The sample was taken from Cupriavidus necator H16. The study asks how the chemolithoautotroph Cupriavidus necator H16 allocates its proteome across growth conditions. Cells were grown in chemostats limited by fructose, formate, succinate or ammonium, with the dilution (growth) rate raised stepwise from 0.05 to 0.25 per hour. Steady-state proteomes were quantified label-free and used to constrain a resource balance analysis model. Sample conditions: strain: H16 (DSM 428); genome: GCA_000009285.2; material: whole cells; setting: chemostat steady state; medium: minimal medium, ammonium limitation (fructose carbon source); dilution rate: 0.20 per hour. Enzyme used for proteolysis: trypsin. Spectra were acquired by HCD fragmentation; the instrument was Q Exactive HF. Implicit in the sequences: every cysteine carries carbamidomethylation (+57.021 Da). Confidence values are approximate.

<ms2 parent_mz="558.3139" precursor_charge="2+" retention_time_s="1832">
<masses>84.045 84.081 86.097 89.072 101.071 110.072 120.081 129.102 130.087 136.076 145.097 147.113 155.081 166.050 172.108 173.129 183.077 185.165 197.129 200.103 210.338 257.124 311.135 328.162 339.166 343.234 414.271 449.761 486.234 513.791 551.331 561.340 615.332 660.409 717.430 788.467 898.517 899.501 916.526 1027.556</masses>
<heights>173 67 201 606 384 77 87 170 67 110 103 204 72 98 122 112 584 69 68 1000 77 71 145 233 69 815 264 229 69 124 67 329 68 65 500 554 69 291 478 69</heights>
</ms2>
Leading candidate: AQQAGVFAPVK
Probability correct: 99%
Chemical formula: C51H82N14O14
Precursor error: -0.2 ppm
Explained intensity: 75%
Species: Cupriavidus necator
Observed mass: 1114.613 Da
Order taken from the database: A1-Q2, P9-V10
What each peak is: imm. Q-NH3 at 84.045, imm. K-NH3 at 84.081, imm. Q at 101.071, imm. F at 120.081, y1-H2O+ at 129.102, y1-NH3+ at 130.087, y1+ at 147.113, a2+ at 172.108, b2-NH3+ at 183.077, internal-PV at 197.129, b2+ at 200.103, internal-QQ at 257.124, b3-NH3+ at 311.135, b3+ at 328.162, y3+ at 343.234, y4+ at 414.271, y5+ at 561.340, y6+ at 660.409, y7+ at 717.430, y8+ at 788.467, y9-NH3+ at 899.501, y9+ at 916.526, y10-NH3+ at 1027.556